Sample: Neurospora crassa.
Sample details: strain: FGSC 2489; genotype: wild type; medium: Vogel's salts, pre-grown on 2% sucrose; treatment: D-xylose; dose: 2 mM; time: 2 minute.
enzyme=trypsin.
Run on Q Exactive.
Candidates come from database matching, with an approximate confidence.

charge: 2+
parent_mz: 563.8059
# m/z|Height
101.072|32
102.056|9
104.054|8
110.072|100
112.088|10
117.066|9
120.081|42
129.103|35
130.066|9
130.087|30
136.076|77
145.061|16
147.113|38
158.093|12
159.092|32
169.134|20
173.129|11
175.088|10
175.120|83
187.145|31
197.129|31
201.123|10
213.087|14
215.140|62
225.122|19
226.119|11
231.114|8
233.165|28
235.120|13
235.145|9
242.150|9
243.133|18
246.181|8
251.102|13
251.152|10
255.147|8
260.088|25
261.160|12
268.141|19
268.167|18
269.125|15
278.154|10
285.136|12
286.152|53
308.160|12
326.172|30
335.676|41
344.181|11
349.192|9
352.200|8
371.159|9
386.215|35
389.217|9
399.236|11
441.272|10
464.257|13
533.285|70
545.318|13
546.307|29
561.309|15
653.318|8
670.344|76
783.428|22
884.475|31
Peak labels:
102.056: a_1
110.072: imm(H)
112.088: imm(R-NH3)
120.081: imm(F)
158.093: y_1-NH3
175.120: y_1
215.140: a_2
225.122: b_2-H2O
243.133: b_2
251.152: internal-IH
255.147: y_2-NH3
285.136: internal-HF
326.172: b_3-H2O
335.676: y_6 2+
344.181: b_3
352.200: internal-TIH
386.215: y_4
533.285: y_5
653.318: y_6-NH3
670.344: y_6
783.428: y_7
884.475: y_8
Peptide matches:
1. ELTIHFGGPR: near certain
Molecular formula: C51H79N15O14 | Theoretical neutral mass: 1125.5931 Da | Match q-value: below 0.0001 | Protein match: Fatty acid synthase subunit beta (cel-2, V5IMJ4) | Protein's organism: Neurospora crassa | Order taken from the database: E1-L2, G7-P9